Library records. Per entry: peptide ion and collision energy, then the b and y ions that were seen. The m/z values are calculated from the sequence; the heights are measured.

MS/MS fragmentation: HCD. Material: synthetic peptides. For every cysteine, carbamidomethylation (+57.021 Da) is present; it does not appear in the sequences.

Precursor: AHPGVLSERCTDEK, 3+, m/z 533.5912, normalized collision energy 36
147.113	13	y1
209.103	100	b2
276.155	19	y2
391.182	2	y3
462.246	1	b5
492.230	1	y4
569.264	5	y9++
618.798	3	y10++
647.309	10	y11++
652.261	2	y5
695.835	42	y12++
808.362	4	y6
937.404	3	y7
1024.436	19	y8
1137.521	14	y9
1236.589	3	y10
1293.610	7	y11

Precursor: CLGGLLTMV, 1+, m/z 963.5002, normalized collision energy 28
274.122	32	b2
388.165	62	b4
501.249	100	b5
614.333	45	b6
715.381	33	b7

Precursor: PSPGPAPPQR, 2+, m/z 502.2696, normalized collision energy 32
175.119	2	y1
185.092	12	b2
284.664	1	y5++
333.190	38	y6++
339.166	4	b4
361.701	8	y7++
400.230	3	y3
410.227	100	y8++
453.743	12	y9++
497.283	35	y4
507.256	1	b6
568.320	4	y5
665.373	20	y6
722.394	24	y7
819.447	25	y8
906.479	5	y9

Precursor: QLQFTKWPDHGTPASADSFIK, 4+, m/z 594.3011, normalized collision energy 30
147.113	48	y1
242.150	23	b2
260.197	21	y2
370.208	6	b3
384.200	5	y7++
468.245	66	y9++
494.297	37	y4
572.793	6	b9++
609.324	71	y5
618.325	9	b5
680.361	47	y6
720.357	18	b12++
721.849	21	y14++
749.380	10	y20+++
767.393	100	y7
838.430	36	y8
929.460	6	y17++
935.483	59	y9

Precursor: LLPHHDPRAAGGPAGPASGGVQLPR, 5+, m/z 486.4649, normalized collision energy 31
136.589	4	y2++
175.119	19	y1
227.175	7	b2
257.161	4	y4++
272.172	34	y2
306.695	2	y5++
385.256	31	y3
408.220	3	b12+++
440.570	4	b13+++
464.249	6	b14+++
483.257	9	b15+++
513.314	75	y4
606.312	2	b20+++
611.826	100	b12++
669.404	11	y6
695.871	16	b14++
696.373	13	y16++
713.373	26	b6
724.381	84	b15++
726.426	20	y7
808.426	6	b17++
813.458	21	y8
884.495	9	y9
908.964	7	b20++

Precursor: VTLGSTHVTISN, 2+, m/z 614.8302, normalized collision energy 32
133.061	85	y1
201.123	68	b2
220.093	100	y2
333.177	7	y3
448.745	5	b9++
670.352	8	y6
696.367	77	b7
795.436	21	b8
896.484	55	b9
915.453	42	y9
1009.568	15	b10
1028.537	48	y10
1096.600	11	b11
1129.585	15	y11

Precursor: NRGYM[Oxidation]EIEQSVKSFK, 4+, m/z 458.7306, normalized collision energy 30
147.113	55	y1
271.151	7	b2
294.181	7	y2
319.639	13	b5++
328.173	16	b3
381.213	27	y3
384.161	5	b6++
412.237	11	y7++
476.759	30	y8++
491.236	100	b4
509.308	16	y4
533.301	26	y9++
597.822	24	y10++
608.377	8	y5
638.271	11	b5
695.409	23	y6
767.314	15	b6
823.467	11	y7
952.510	13	y8

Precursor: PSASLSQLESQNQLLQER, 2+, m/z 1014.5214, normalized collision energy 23
175.119	41	y1
185.092	2	b2
256.129	11	b3
304.162	47	y2
343.161	15	b4
432.220	100	y3
456.245	25	b5
543.277	17	b6
545.304	68	y4
658.388	38	y5
671.336	26	b7
784.420	47	b8
786.447	22	y6
786.902	2	y13++
843.444	3	y14++
886.961	11	y15++
900.490	41	y7
913.463	57	b9
922.479	12	y16++
1000.495	17	b10
1028.548	18	y8
1115.580	87	y9
1128.553	16	b11
1242.596	7	b12
1244.623	63	y10
1357.707	32	y11
1370.655	12	b13
1483.739	14	b14
1485.766	17	y12
1572.798	22	y13
1596.823	12	b15
1724.881	4	b16
1772.914	2	y15

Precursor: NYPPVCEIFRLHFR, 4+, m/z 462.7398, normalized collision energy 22
175.119	1	y1
278.114	5	b2
375.166	1	b3
426.557	1	y9+++
438.254	3	y6++
459.246	1	y3
472.219	1	b4
491.931	24	y11+++
494.796	2	y7++
524.282	100	y12+++
559.317	4	y8++
571.287	1	b5
578.636	1	y13+++
639.332	6	y9++
688.866	1	y10++
737.393	5	y11++

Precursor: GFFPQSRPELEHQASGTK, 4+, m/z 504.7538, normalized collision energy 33
147.113	11	y1
205.097	12	b2
248.160	3	y2
305.182	3	y3
352.166	2	b3
364.688	8	y7++
392.214	6	y4
429.209	1	y8++
459.235	1	b8++
463.251	10	y5
480.579	1	y13+++
485.751	1	y9++
518.588	1	b13+++
523.266	6	y14+++
550.273	9	y10++
555.617	100	y15+++
580.298	1	b10++
591.310	10	y6
598.799	3	y11++
604.639	12	y16+++
676.849	2	y12++
713.349	1	b12++
720.365	18	y13++
728.369	7	y7
777.378	1	b13++
784.395	24	y14++
832.921	13	y15++
857.411	2	y8
1196.591	1	y11

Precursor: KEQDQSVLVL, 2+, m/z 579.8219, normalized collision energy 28
132.102	15	y1
231.170	30	y2
258.145	2	b2
315.148	1	b5++
344.254	1	y3
358.664	6	b6++
386.203	2	b3
408.198	3	b7++
464.740	2	b8++
501.230	6	b4
514.275	1	b9++
629.289	8	b5
716.321	29	b6
815.389	93	b7
928.473	100	b8
1027.542	12	b9

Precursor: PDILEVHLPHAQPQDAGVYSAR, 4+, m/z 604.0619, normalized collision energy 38
175.119	38	y1
213.087	52	b2
246.156	6	y2
248.629	3	y4++
326.171	35	b3
333.188	34	y3
384.545	5	b10+++
402.716	15	b7++
439.255	8	b4
450.910	12	b12+++
459.258	6	b8++
496.251	100	y4
532.262	6	y10++
537.274	3	y15+++
564.290	5	b15+++
568.298	22	b5
576.314	23	b10++
595.320	17	y5
611.833	17	b11++
652.341	69	y6
667.366	15	b6
675.862	22	b12++
723.364	40	b20+++
723.378	40	y7
724.388	15	b13++
788.418	5	b14++
804.425	17	b7
805.408	7	y15++
838.405	37	y8
881.450	5	b16++
917.509	18	b8
966.464	6	y9
1063.517	15	y10
1350.716	5	b12